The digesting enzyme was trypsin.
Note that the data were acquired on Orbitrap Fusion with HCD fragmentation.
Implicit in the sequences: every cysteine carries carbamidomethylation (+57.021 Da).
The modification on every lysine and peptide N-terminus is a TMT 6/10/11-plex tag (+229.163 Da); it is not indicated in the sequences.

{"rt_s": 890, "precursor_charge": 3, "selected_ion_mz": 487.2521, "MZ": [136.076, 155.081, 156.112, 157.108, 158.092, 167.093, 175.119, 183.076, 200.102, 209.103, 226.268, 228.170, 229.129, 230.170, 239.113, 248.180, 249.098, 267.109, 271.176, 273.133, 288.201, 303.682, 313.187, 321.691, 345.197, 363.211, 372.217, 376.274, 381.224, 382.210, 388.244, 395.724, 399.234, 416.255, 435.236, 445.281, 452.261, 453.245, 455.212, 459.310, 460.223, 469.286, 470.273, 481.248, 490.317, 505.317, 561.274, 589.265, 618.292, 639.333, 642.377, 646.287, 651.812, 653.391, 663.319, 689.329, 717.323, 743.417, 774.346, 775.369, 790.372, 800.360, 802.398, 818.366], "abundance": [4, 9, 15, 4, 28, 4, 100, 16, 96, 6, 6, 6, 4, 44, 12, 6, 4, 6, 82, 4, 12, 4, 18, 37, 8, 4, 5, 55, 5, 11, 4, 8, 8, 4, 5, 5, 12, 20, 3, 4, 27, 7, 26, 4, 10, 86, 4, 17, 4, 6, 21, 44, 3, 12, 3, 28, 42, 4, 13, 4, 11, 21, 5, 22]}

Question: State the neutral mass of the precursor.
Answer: It comes to 1458.734 Da, via (m/z − 1.00728) × 3.

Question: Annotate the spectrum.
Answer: 230.170 [whole tag], 321.691 [y_3++], 345.197 [b_1+], 363.211 [y_4-H2O++], 372.217 [y_4++], 376.274 [y_1+], 460.223 [b_2+], 481.248 [p-H2O+++], 505.317 [y_2+], 561.274 [a_3+], 589.265 [b_3+], 618.292 [a_4+], 642.377 [y_3+], 646.287 [b_4+], 689.329 [a_5+], 717.323 [b_5+], 743.417 [y_4+], 790.372 [a_6+], 800.360 [b_6-H2O+], 818.366 [b_6+]

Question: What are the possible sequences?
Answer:
* N(deam)DEGATHEK - near certain

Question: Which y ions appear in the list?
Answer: y1, y2, y3 and y4.